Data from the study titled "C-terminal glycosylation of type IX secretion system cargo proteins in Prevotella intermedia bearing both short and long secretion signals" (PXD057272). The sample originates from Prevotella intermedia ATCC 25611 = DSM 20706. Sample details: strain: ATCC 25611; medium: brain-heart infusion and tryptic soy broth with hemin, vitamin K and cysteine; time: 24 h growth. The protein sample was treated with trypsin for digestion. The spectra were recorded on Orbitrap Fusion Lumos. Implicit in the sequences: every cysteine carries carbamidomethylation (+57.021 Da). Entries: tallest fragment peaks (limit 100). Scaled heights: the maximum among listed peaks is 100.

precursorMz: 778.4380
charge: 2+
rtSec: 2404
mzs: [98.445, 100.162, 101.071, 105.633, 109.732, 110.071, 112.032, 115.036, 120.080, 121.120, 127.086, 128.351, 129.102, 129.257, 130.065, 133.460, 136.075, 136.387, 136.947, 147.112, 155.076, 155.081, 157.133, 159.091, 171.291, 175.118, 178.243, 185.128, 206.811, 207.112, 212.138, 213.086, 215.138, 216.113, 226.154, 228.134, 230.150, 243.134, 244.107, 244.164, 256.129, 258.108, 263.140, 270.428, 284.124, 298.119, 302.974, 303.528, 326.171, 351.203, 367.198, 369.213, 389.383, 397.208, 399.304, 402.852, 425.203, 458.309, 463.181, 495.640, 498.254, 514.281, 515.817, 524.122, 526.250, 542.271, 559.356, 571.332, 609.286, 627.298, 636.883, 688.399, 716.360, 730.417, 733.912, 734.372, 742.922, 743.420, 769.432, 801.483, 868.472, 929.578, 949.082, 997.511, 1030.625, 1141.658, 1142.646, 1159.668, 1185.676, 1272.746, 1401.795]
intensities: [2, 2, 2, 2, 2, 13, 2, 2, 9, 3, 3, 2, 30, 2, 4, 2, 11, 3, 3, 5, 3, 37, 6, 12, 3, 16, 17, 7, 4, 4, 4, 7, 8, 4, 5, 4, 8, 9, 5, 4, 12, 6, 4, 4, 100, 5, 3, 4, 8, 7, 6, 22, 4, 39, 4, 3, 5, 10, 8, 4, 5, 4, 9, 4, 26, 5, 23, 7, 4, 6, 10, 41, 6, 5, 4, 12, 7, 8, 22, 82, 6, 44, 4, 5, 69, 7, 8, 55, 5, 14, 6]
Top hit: [Delta:H(2)C(2)]-AGELETKIETGLLR, probability 80%
Observed mass: 1554.861 Da
Matched peaks:
127.09 → a2
155.08 → b2
175.12 → y1
212.14 → internal TK-H2O
215.14 → internal EL-CO
230.15 → internal TK
243.13 → internal EL
256.13 → a3
284.12 → b3
369.21 → a4
397.21 → b4
458.31 → y4
498.25 → a5
515.82 → y9^2
526.25 → b5
559.36 → y5
571.33 → y10-H2O^2
609.29 → b6-H2O
627.30 → b6
636.88 → y11^2
688.40 → y6
769.43 → prec-H2O^2
801.48 → y7
868.47 → b8
929.58 → y8
997.51 → b9
1030.63 → y9
1141.66 → y10-H2O
1142.65 → y10-NH3
1159.67 → y10
1272.75 → y11
1401.80 → y12